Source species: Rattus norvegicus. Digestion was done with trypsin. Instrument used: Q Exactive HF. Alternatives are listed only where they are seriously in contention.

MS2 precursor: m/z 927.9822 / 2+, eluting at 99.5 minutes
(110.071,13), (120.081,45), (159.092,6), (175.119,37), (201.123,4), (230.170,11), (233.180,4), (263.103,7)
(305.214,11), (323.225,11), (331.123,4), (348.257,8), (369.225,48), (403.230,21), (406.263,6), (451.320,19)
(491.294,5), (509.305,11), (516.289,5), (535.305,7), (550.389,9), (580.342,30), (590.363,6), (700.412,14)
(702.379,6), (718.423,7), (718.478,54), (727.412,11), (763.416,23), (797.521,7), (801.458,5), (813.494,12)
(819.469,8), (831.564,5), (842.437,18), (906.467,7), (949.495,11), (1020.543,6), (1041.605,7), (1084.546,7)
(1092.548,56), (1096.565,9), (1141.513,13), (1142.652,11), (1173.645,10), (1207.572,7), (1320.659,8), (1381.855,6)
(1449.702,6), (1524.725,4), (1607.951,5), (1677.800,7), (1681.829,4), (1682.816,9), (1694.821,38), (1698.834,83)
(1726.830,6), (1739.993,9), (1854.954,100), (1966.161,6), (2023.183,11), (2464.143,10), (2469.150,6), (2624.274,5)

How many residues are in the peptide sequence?
12 residues in total.

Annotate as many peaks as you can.
175.12: y1, 403.23: y3, 906.47: y7, 1092.55: y8, 1207.57: y9, 1320.66: y10, 1449.70: y11, 406.26: b1, 535.31: b2, 763.42: b4, 949.50: b5, 1096.57: b6, 1854.95: precursor, 120.08: F immonium, 159.09: W immonium, 305.21: whole tag

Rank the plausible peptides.
- (+304.21)-TELDWFLQDLDR (99%)